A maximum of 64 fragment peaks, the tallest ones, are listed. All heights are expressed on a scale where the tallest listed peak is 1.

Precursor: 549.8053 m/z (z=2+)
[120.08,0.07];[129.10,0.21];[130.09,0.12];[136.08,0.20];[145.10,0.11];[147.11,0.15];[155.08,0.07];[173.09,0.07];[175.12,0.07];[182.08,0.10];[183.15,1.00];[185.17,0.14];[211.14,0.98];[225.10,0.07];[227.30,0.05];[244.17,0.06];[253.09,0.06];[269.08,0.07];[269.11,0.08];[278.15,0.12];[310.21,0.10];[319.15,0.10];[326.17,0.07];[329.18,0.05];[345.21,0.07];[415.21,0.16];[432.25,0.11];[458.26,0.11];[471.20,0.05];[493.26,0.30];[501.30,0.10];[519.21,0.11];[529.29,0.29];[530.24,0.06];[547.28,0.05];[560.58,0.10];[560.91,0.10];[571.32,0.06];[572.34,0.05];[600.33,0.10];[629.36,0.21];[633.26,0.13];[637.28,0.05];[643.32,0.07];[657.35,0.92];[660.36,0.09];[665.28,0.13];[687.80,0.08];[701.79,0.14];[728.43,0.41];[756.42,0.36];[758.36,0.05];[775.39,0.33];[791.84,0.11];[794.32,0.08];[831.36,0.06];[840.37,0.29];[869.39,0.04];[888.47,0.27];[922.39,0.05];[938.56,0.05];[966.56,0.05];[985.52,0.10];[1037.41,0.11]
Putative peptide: LPLDIDSPTK
Confidence: 99%
Modifications: none
Molecular formula: C49H83N11O17
Mass error: -0.7 ppm
Intensity explained: 39%
Residues the ladder does not order: P8-T9
Peak assignments:
m/z 147.11: y1
m/z 345.21: y3
m/z 432.25: y4
m/z 547.28: y5
m/z 660.36: y6
m/z 775.39: y7
m/z 888.47: y8
m/z 985.52: y9
m/z 493.26: y9(2+)
m/z 211.14: b2
m/z 129.10: y1-H2O
m/z 130.09: y1-NH3
m/z 758.36: y7-NH3
m/z 183.15: a2
m/z 326.17: int(PLD)

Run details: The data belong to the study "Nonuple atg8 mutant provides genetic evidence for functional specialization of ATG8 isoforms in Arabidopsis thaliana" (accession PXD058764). Sample origin: Arabidopsis thaliana. Conditions of this sample: strain: Col-0; material: seedlings, 7-day-old; extract: streptavidin pull-down of biotinylated proteins, on-bead trypsin digest. The enzyme used for digestion was trypsin. MS instrument: Orbitrap Exploris 480 | fragmentation: HCD.